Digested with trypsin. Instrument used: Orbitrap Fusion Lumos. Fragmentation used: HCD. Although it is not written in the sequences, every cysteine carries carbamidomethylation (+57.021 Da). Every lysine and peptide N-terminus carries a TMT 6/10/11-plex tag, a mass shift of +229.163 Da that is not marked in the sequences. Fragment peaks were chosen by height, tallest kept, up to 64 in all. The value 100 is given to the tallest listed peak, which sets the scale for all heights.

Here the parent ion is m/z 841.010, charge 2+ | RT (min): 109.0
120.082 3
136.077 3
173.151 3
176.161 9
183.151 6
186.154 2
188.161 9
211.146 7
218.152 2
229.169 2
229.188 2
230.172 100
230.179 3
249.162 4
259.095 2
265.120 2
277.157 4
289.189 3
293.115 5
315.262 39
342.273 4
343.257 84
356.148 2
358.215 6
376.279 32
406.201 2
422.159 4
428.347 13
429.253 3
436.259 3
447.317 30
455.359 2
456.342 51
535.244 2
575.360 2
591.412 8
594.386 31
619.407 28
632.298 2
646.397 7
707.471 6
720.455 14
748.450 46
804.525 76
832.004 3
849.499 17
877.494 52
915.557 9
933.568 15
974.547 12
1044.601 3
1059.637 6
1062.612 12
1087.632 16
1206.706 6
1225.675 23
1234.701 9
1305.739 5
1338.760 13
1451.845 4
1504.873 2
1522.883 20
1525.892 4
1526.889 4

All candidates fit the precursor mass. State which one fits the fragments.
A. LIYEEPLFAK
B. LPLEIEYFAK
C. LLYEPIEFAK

A - LIYEEPLFAK. The counts of b and y ions that match are 18 for A, 8 for B and 14 for C.

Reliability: 0.99
Fragment assignments:
ion	m/z
imm(F)	120.082
imm(Y)	136.077
int PL-CO	183.151
int PL	211.146
tag ion	230.172
int IY-CO	249.162
int EE	259.095
int YE-CO	265.120
int IY	277.157
int YE	293.115
a_1	315.262
b_1	343.257
int EEP	356.148
int PLF	358.215
y_1	376.279
int IYE	406.201
int YEE	422.159
a_2	428.347
int PLFA	429.253
y_2	447.317
b_2	456.342
int IYEE	535.244
a_3	591.412
y_3	594.386
b_3	619.407
y_4	707.471
a_4	720.455
b_4	748.450
y_5	804.525
parent-H2O++	832.004
a_5	849.499
b_5	877.494
y_6-H2O	915.557
y_6	933.568
b_6	974.547
y_7-H2O	1044.601
a_7	1059.637
y_7	1062.612
b_7	1087.632
a_8	1206.706
y_8	1225.675
b_8	1234.701
b_9	1305.739
y_9	1338.760